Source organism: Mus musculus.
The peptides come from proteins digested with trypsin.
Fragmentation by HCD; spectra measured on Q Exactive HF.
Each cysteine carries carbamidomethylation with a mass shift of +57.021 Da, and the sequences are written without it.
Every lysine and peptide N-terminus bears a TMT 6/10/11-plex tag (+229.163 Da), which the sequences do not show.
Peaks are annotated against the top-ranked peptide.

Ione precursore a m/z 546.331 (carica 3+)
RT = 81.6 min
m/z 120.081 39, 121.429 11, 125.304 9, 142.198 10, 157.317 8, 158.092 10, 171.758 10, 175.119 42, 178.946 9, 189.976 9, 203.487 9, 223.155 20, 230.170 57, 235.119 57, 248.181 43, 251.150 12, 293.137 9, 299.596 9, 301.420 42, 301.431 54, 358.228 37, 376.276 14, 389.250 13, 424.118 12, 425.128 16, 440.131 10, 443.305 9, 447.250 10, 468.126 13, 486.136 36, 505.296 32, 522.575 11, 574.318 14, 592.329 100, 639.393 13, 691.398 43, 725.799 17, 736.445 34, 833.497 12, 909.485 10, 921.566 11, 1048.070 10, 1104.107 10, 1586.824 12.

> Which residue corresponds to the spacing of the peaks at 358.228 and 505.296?
Spacing 147.068 -> phenylalanine (F), residue mass 147.068.

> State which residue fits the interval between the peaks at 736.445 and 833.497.
Gap: 97.052 | Match: proline (P) | Residue mass: 97.053

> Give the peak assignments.
- y1 +R, 175.12
- y3 +LT, 389.25
- y5 +HI, 639.39
- y6 +P, 736.45
- y7 +P, 833.50
- b1 +Q, 358.23
- b2 +F, 505.30
- b3 +S, 592.33
- b4 +V, 691.40
- y1-17, 158.09
- b3-18, 574.32
- int. HI-28, 223.16
- int. PH, 235.12
- int. HI, 251.15
- imm F, 120.08
- cleaved tag, 230.17

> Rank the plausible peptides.
QFSVLPPHILTR
Confidence in the match: 0.99
Runners-up: none found

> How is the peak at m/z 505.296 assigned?
The peak at m/z 505.296 is b2: the first 2 residues (QF), charge 1+.